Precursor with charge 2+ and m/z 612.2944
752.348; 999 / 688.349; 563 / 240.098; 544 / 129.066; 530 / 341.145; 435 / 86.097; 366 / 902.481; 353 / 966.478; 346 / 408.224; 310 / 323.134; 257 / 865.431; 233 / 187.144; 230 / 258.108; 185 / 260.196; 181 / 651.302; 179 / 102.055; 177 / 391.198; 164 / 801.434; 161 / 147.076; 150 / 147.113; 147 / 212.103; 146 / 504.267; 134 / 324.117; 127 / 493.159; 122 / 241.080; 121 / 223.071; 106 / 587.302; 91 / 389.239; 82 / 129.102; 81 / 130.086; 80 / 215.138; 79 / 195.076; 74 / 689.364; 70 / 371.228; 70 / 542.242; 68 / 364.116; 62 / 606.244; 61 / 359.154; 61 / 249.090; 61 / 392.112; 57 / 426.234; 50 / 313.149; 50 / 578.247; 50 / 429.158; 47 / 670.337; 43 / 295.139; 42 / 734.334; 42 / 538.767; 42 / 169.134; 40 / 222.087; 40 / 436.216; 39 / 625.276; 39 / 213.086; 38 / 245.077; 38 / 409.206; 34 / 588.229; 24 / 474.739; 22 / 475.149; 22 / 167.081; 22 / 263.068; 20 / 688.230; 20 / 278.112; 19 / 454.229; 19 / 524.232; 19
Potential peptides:
#1 EQTITM(ox)DELK | 0.99
PTMs: oxidation on M6
Calculated monoisotopic mass: 1222.5751 Da
Precursor error: -0.7 ppm
Matched intensity: 70%
Backbone bonds with an ion: 8 of 9
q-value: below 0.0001
Source protein: Ferredoxin-thioredoxin reductase catalytic chain, chloroplastic (CHLRE_03g193950v5, A8IWK2)
Protein's organism: Chlamydomonas reinhardtii
Observed mass: 1222.574 Da
Order not shown by the fragments: E1-Q2
Explained peaks: y1 = 147.11 | y2 = 260.20 | y3 = 389.24 | y4 = 504.27 | y5 = 651.30 | y6 = 752.35 | y7 = 865.43 | y8 = 966.48 | b2 = 258.11 | b3 = 359.15 | y1-H2O = 129.10 | y1-NH3 = 130.09 | y3-H2O = 371.23 | y5-CH4SO = 587.30 | y6-CH4SO = 688.35 | y6-H2O = 734.33 | y7-CH4SO = 801.43 | y8-CH4SO = 902.48 | y8-H2O(2+) = 474.74 | y9-H2O(2+) = 538.77 | b2-H2O = 240.10 | b2-NH3 = 241.08 | b3-H2O = 341.15 | b4-H2O = 454.23 | a1 = 102.06 | TI-CO internal = 187.14 | TI internal = 215.14 | DE internal = 245.08 | TM(ox) internal = 249.09 | M(ox)D internal = 263.07 | TM(ox)D internal = 364.12 | M(ox)DE internal = 392.11 | TM(ox)DE internal = 493.16 | imm(L/I) = 86.10

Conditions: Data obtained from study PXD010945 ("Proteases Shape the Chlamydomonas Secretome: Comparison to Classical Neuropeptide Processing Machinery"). Sample organism: Chlamydomonas reinhardtii. Conditions of this sample: material: soluble secretome of mating gametes; extract: SDS-PAGE gel slice, tryptic digest. Digested with trypsin. Acquisition instrument: Orbitrap Fusion.